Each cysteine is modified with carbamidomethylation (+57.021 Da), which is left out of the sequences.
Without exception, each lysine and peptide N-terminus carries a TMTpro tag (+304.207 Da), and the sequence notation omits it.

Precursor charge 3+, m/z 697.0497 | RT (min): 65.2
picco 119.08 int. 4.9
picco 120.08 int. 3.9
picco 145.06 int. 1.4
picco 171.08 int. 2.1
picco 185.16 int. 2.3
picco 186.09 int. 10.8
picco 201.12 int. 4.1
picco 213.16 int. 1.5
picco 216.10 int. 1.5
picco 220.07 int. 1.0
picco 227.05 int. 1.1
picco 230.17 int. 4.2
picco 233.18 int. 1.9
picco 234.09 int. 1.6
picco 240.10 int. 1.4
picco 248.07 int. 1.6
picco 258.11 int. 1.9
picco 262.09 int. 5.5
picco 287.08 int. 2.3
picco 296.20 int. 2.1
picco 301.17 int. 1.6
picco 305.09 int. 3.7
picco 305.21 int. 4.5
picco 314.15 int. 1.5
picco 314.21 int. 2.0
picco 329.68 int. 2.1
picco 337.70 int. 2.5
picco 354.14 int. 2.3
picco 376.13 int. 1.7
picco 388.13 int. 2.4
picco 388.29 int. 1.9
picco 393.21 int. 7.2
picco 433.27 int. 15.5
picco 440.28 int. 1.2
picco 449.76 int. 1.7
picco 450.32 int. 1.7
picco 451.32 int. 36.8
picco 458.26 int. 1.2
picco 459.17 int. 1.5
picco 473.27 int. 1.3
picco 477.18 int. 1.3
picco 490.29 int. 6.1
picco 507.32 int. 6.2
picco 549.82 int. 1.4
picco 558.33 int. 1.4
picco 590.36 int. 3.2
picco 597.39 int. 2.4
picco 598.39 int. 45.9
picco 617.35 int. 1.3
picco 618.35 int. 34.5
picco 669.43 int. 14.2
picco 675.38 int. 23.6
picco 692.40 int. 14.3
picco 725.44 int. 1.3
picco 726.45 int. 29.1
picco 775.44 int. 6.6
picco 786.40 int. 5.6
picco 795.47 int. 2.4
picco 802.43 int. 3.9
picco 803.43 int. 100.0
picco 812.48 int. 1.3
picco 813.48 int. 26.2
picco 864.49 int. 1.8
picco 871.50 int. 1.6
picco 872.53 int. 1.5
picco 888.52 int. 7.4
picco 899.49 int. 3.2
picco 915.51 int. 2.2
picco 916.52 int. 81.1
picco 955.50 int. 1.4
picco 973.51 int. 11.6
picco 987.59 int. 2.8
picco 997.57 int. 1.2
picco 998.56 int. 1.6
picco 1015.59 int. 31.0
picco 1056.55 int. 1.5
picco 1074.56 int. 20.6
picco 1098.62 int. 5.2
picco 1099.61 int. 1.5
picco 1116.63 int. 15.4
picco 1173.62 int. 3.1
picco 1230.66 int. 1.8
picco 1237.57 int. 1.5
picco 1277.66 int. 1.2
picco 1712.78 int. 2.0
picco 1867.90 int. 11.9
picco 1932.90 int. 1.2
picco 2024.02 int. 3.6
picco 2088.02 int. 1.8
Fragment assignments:
451.32 → y(1) +K
598.39 → y(2) +F
669.43 → y(3) +A
726.45 → y(4) +G
813.48 → y(5) +S
973.51 → y(6) +C
1074.56 → y(7) +T
1173.62 → y(8) +V
433.27 → b(1) +Q
490.29 → b(2) +G
618.35 → b(3) +Q
675.38 → b(4) +G
803.43 → b(5) +Q
916.52 → b(6) +L
1015.59 → b(7) +V
1116.63 → b(8) +T
795.47 → y(5)-18
955.50 → y(6)-18
1056.55 → y(7)-18
473.27 → b(2)-17
786.40 → b(5)-17
899.49 → b(6)-17
997.57 → b(7)-18
998.56 → b(7)-17
1098.62 → b(8)-18
1099.61 → b(8)-17
590.36 → a(3)
775.44 → a(5)
888.52 → a(6)
987.59 → a(7)
145.06 → internal-SG
185.16 → internal-LV-28
186.09 → internal-GQ
201.12 → internal-VT
213.16 → internal-LV
216.10 → internal-SGA
220.07 → internal-CS-28
234.09 → internal-TC-28
248.07 → internal-CS
262.09 → internal-TC
287.08 → internal-CSG-18
296.20 → internal-LVT-18
305.09 → internal-CSG
314.15 → internal-QGQ
314.21 → internal-LVT
376.13 → internal-CSGA
120.08 → immonium F
305.21 → intact tag
Assignment: QGQGQLVTCSGAFK
Confidence in the match: secure, 99%
Precursor error: -0.5 ppm | Protein: DNA damage-binding protein 1 (Ddb1, Q9ESW0) | Protein's organism: Rattus norvegicus

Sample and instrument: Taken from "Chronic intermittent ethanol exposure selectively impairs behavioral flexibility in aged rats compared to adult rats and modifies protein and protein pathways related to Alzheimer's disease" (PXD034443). The sample originates from Rattus norvegicus. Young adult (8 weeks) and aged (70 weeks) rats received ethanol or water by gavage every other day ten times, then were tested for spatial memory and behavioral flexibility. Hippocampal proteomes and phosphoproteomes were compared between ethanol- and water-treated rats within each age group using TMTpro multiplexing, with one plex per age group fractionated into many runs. Experimental condition: material: hippocampus; time: young adult (8 weeks old at start); tmt mix: ethanol gavage and water gavage rats; fraction: 7. Protease used: trypsin. Spectra were acquired on Q Exactive HF.